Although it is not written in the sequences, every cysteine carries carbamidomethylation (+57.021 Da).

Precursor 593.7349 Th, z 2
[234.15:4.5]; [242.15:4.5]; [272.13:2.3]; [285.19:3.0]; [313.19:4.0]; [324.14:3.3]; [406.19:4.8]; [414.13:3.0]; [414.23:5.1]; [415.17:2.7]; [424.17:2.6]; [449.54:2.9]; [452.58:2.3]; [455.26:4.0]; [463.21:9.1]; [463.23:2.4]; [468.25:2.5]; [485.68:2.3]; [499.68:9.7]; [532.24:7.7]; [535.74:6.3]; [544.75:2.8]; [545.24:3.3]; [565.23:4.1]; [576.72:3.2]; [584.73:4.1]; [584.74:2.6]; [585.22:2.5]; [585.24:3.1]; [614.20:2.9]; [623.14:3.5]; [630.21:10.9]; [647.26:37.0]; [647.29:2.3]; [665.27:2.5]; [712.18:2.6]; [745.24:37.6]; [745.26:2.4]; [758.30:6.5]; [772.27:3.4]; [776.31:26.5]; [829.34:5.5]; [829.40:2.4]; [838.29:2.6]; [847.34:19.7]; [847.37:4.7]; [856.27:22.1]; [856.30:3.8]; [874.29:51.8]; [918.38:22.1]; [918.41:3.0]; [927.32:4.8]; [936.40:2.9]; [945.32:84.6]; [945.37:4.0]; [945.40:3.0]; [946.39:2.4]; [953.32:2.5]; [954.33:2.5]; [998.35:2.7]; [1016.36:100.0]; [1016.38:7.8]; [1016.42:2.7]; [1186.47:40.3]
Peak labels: 234.15 is y2, 406.19 is y4, 463.21 is y5, 630.21 is y6, 745.24 is y7, 874.29 is y8, 945.32 is y9, 1016.36 is y10, 565.23 is y11^2+, 242.15 is b3, 313.19 is b4, 838.29 is b9, 953.32 is b10, 532.24 is y6-H3PO4, 647.26 is y7-H3PO4, 324.14 is y7-H3PO4^2+, 776.31 is y8-H3PO4, 856.27 is y8-H2O, 847.34 is y9-H3PO4, 927.32 is y9-H2O, 424.17 is y9-H3PO4^2+, 918.38 is y10-H3PO4, 998.35 is y10-H2O, 499.68 is y10-H2O^2+, 285.19 is a4, 544.75 is precursor-H3PO4^2+, 584.73 is precursor-H2O^2+, 585.22 is precursor-NH3^2+, 1186.47 is precursor, 272.13 is int AAE, 954.33 is b10 iso1
Suggested sequence: GLAAEDS[+79.9663]GGDSK (very high, 99%)
Formula: C43H72N13O24P
Theoretical neutral mass: 1185.4551 Da
Precursor error: +0.1 ppm
Share of listed intensity explained: 82%
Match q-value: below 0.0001
From protein: N-alpha-acetyltransferase 10 (NAA10, P41227)
Observed mass: 1185.455 Da
Residues whose order the peaks leave open: S11-K12

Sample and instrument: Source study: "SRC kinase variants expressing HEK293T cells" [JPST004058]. The analysed material came from Homo sapiens. Sample details: strain: HEK293T; material: cell lysate; extract: TiO2 phosphopeptide enrichment. Enzymatic digestion was performed using trypsin.